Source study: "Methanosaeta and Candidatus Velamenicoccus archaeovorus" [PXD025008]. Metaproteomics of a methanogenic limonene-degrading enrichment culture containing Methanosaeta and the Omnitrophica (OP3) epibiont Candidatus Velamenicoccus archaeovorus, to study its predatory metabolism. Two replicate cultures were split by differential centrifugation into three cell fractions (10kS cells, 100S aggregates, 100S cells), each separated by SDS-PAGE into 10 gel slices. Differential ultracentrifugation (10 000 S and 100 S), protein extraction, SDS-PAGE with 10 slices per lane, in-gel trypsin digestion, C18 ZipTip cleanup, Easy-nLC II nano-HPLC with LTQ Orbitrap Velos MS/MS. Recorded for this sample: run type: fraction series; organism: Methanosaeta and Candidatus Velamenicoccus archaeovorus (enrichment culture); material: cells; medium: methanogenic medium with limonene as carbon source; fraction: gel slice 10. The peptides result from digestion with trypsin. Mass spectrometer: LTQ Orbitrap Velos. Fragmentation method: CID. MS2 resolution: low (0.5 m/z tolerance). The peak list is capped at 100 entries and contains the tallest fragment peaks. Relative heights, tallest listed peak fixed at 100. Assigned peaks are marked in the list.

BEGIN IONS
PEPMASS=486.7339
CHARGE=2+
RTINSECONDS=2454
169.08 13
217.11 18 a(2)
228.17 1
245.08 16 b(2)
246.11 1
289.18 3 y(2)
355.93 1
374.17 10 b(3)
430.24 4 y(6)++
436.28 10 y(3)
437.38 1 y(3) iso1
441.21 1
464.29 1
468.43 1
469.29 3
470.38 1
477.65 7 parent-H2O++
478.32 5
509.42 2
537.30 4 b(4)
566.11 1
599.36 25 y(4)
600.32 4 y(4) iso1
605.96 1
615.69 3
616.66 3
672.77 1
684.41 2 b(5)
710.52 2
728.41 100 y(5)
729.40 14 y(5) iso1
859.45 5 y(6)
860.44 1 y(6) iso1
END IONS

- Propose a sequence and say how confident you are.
  * LMEYFNR	0.99

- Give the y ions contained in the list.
  y2, y3, y4, y5 and y6.

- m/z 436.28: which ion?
  m/z 436.28 is identified as y(3), representing the last 3 residues (FNR), charge 1+.